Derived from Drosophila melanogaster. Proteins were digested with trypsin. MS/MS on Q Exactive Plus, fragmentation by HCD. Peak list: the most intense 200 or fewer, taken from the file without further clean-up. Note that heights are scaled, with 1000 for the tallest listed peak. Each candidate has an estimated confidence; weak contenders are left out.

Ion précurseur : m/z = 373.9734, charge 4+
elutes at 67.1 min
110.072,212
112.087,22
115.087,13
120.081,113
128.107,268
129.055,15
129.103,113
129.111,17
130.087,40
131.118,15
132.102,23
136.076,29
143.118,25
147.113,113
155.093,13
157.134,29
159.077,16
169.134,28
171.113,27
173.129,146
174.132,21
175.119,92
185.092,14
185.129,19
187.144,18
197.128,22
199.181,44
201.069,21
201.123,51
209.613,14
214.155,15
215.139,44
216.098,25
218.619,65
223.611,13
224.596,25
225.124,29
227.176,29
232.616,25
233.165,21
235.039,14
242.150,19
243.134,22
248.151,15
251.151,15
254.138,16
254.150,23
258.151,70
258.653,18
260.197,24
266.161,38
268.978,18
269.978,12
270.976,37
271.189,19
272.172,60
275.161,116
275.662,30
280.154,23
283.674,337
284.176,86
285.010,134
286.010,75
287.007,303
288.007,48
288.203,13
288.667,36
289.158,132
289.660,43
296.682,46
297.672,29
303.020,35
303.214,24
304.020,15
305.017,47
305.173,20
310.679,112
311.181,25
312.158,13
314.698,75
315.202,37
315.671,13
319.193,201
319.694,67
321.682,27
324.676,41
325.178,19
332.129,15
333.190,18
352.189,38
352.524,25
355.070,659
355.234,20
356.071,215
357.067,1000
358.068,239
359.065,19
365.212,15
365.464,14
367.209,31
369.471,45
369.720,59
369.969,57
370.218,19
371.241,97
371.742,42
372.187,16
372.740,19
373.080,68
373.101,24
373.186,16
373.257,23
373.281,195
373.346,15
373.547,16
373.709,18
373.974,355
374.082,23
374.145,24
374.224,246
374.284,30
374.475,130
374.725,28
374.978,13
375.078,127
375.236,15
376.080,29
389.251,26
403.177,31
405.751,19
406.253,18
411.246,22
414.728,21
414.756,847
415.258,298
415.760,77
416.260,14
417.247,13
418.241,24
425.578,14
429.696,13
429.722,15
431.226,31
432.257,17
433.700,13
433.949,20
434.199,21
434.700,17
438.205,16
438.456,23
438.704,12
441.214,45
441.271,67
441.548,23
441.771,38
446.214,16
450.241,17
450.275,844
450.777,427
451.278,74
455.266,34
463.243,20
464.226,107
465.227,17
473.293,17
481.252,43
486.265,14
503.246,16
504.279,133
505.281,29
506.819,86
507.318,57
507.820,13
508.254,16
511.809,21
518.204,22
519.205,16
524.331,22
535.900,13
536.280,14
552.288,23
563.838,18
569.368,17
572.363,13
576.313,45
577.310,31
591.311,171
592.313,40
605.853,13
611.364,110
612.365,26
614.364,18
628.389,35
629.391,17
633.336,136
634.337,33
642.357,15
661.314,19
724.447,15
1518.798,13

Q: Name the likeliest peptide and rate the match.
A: HKTNLASISLRPR
Assignment confidence: 99%

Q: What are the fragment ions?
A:
- immonium H, 110.07
- immonium R-NH3, 112.09
- y1+, 175.12
- b4-NH3++, 232.62
- b2-H2O+, 248.15
- b2+, 266.16
- y2+, 272.17
- b5-H2O++, 288.67
- b5-NH3++, 289.16
- b5-NH3++ M+1, 289.66
- b5++, 297.67
- y5++, 314.70
- y5++ M+1, 315.20
- b6-NH3++, 324.68
- b6-NH3++ M+1, 325.18
- b6++, 333.19
- b3+, 367.21
- parent-H2O++++, 369.47
- parent-NH3++++, 369.72
- parent-NH3++++ M+1, 369.97
- parent-NH3++++ M+2, 370.22
- y6++, 371.24
- y6++ M+1, 371.74
- parent++++, 373.97
- parent++++ M+1, 374.22
- parent++++ M+2, 374.48
- parent++++ M+3, 374.73
- y7-H2O++, 405.75
- y7-H2O++ M+1, 406.25
- y3-NH3+, 411.25
- y7++, 414.76
- y7++ M+1, 415.26
- y7++ M+2, 415.76
- y7++ M+3, 416.26
- y8-H2O++, 441.27
- y8-H2O++ M+1, 441.77
- y8++, 450.28
- y8++ M+1, 450.78
- y8++ M+2, 451.28
- b4-H2O+, 463.24
- b4-NH3+, 464.23
- b4-NH3+ M+1, 465.23
- b4+, 481.25
- y9++, 506.82
- y9++ M+1, 507.32
- y9++ M+2, 507.82
- y4-NH3+, 524.33
- y10++, 563.84
- y11-NH3++, 605.85
- y11++, 614.36
- y5+, 628.39
- y5+ M+1, 629.39
- y6-NH3+, 724.45

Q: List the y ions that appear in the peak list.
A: y1, y2, y5, y6, y7, y8, y9, y10 and y11.

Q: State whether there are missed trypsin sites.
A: Cleavage did not occur after K2; the total is 1.

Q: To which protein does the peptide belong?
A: ubiquitinyl hydrolase 1 (Usp10, Q9W0L7), residues 1098 to 1110.